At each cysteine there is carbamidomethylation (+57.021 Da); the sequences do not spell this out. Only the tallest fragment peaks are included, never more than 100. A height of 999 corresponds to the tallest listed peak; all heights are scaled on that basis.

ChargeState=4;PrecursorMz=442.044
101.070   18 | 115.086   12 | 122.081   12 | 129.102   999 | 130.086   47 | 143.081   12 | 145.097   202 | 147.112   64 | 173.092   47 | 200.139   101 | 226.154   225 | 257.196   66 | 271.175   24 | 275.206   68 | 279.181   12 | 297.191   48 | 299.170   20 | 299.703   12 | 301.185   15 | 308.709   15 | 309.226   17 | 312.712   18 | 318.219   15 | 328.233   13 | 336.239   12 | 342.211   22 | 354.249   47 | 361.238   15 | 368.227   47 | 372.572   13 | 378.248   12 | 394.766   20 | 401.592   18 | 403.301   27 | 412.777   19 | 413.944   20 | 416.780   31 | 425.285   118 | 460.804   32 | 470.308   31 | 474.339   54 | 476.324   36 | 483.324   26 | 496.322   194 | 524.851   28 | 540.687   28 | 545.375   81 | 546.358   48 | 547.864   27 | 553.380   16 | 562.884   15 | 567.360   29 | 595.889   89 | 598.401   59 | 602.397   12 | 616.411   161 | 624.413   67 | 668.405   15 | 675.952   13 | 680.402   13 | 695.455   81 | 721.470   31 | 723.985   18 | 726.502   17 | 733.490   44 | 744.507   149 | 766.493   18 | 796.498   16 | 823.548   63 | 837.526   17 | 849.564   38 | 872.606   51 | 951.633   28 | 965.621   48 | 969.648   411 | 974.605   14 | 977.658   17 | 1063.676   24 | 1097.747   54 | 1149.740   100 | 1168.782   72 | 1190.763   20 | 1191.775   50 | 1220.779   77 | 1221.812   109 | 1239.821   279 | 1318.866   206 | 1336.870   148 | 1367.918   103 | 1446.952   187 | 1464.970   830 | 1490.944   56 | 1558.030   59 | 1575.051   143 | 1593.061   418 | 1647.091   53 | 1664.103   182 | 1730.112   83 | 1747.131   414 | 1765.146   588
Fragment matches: 115.086 internal AA-CO | 129.102 y1-H2O | 130.086 y1-NH3 | 143.081 internal AA | 145.097 a2 | 147.112 y1 | 173.092 b2 | 200.139 internal AK | 226.154 internal KP | 257.196 y2-H2O | 271.175 internal KAA | 275.206 y2 | 297.191 internal AKP | 301.185 b3 | 308.709 y6²⁺ | 328.233 internal KKA | 342.211 internal KAAA | 354.249 internal KPK | 368.227 internal PKAA | 403.301 y3 | 413.944 y12³⁺ | 416.780 y16⁴⁺ | 425.285 internal AKPK | 474.339 y4 | 496.322 internal PKAAK | 545.375 y5 | 567.360 internal PKKAAA | 616.411 y6 | 668.405 b7 | 675.952 y13-NH3²⁺ | 744.507 y7 | 796.498 b8 | 872.606 y8 | 969.648 y9 | 1097.747 y10 | 1149.740 b11 | 1168.782 y11 | 1220.779 b12 | 1239.821 y12 | 1367.918 y13 | 1464.970 y14 | 1490.944 b15 | 1593.061 y15 | 1664.103 y16 | 1765.146 precursor
Proposed peptide: TAKPKAAKPKKAAAKKK
Assignment confidence: high
Mods: none | Backbone bonds with an ion: 16 of 16 | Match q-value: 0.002 | From protein: Histone H1.4 (H1-4, P10412) | Measured neutral mass: 1764.147 Da

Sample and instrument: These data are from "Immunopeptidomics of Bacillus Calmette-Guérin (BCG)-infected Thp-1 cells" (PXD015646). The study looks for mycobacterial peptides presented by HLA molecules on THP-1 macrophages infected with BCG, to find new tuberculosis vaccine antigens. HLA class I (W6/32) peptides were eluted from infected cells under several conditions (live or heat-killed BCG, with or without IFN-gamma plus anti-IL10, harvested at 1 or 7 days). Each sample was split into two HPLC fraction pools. Sample details: organism: Homo sapiens infected with Mycobacterium bovis BCG; strain: THP-1; material: macrophage-like cells (PMA-differentiated); treatment: infection with BCG-GFP; extract: HLA class I-bound peptides (W6/32 immunoprecipitation); fraction: pooled odd HPLC fractions. Enzyme field: none; sample not digested. Tandem mass spectra were obtained on Orbitrap Fusion Lumos.